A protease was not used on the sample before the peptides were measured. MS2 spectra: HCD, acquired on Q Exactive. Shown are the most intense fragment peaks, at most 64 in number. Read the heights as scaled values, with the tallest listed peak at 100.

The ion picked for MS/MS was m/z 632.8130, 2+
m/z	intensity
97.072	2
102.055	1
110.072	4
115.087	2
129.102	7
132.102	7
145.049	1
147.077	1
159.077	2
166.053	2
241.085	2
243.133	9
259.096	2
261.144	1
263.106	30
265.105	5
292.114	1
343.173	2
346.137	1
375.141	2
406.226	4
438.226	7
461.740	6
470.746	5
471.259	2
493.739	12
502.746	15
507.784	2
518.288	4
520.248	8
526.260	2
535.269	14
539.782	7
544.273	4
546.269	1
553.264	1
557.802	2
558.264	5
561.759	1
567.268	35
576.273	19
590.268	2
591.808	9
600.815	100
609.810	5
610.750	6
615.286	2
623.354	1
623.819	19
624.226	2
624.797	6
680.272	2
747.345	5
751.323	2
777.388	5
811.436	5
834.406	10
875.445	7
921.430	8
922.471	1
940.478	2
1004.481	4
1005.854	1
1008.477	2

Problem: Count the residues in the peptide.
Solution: Residues: 10.

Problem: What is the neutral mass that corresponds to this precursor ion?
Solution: That works out to 1263.611 Da: (m/z − 1.00728) × 2.

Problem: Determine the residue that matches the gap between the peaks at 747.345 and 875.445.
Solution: They sit 128.100 apart, and that matches lysine (K) (residue mass 128.095).

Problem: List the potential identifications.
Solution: GERKM[+15.9949]EKEEL, high, 99%

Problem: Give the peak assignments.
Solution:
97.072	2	unassigned
102.055	1	E immonium
110.072	4	unassigned
115.087	2	unassigned
129.102	7	unassigned
132.102	7	y1
145.049	1	unassigned
147.077	1	unassigned
159.077	2	a2
166.053	2	unassigned
241.085	2	unassigned
243.133	9	y2-H2O
259.096	2	unassigned
261.144	1	y2
263.106	30	unassigned
265.105	5	unassigned
292.114	1	unassigned
343.173	2	b3
346.137	1	unassigned
375.141	2	unassigned
406.226	4	unassigned
438.226	7	b7²⁺
461.740	6	y7²⁺
470.746	5	unassigned
471.259	2	b4
493.739	12	b8-H2O²⁺
502.746	15	b8²⁺
507.784	2	y8-CH4SO²⁺
518.288	4	y4
520.248	8	unassigned
526.260	2	unassigned
535.269	14	unassigned
539.782	7	y8²⁺
544.273	4	unassigned
546.269	1	unassigned
553.264	1	unassigned
557.802	2	unassigned
558.264	5	b9-H2O²⁺
561.759	1	unassigned
567.268	35	b9²⁺
576.273	19	unassigned
590.268	2	unassigned
591.808	9	unassigned
600.815	100	prec-CH4SO²⁺
609.810	5	unassigned
610.750	6	unassigned
615.286	2	unassigned
623.354	1	unassigned
623.819	19	prec-H2O²⁺
624.226	2	unassigned
624.797	6	unassigned
680.272	2	unassigned
747.345	5	b6
751.323	2	unassigned
777.388	5	unassigned
811.436	5	unassigned
834.406	10	unassigned
875.445	7	b7
921.430	8	unassigned
922.471	1	y7
940.478	2	unassigned
1004.481	4	b8
1005.854	1	unassigned
1008.477	2	unassigned

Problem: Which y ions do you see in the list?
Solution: y1, y2, y4, y7 and y8.

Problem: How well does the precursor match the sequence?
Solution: The mass error is -1.1 ppm, as the calculated m/z is 632.8137.

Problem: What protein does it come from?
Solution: Anaphase-promoting complex subunit 5 (ANAPC5, Q9UJX4), residues 183 to 192.